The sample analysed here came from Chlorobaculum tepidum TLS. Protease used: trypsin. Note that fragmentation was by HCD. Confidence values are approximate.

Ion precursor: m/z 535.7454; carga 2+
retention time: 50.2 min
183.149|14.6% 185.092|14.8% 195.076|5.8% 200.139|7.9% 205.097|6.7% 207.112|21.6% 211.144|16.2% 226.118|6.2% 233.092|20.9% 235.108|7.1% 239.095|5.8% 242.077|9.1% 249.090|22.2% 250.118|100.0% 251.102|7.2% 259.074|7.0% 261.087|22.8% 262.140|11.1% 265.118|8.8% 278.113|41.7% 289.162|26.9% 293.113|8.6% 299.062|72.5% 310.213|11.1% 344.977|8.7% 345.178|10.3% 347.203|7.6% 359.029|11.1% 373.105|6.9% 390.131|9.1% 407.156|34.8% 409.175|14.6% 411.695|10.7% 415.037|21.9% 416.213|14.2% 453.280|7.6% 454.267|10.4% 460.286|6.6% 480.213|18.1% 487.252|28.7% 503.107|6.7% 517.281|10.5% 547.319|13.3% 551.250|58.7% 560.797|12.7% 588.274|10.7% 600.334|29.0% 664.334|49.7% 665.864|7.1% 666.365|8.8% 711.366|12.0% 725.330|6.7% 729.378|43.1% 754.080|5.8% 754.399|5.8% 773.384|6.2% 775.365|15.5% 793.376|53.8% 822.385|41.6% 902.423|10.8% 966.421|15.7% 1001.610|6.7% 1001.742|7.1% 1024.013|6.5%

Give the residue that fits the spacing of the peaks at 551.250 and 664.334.
They sit 113.084 apart, and that matches leucine or isoleucine (L/I) (residue mass 113.084).

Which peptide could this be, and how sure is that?
NYEIAAM(ox)DK (99%)

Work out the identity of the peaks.
262.140: y2 +DK, 409.175: y3 +M(ox), 480.213: y4 +A, 551.250: y5 +A, 664.334: y6 +I, 793.376: y7 +E, 278.113: b2 +NY, 407.156: b3 +E, 345.178: y3-CH4SO, 416.213: y4-CH4SO, 487.252: y5-CH4SO, 600.334: y6-CH4SO, 729.378: y7-CH4SO, 775.365: y7-H2O, 261.087: b2-NH3, 390.131: b3-NH3, 250.118: a2

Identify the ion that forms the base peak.
m/z 250.118 is due to a2, that is, the first 2 residues (NY), charge 1+, minus CO.

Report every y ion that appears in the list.
y2, y3, y4, y5, y6 and y7.

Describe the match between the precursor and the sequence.
m/z calculated: 535.7448. Resulting error: +1.2 ppm.

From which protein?
Large ribosomal subunit protein uL29 (rpmC, Q8KAI0), residues 3 to 11.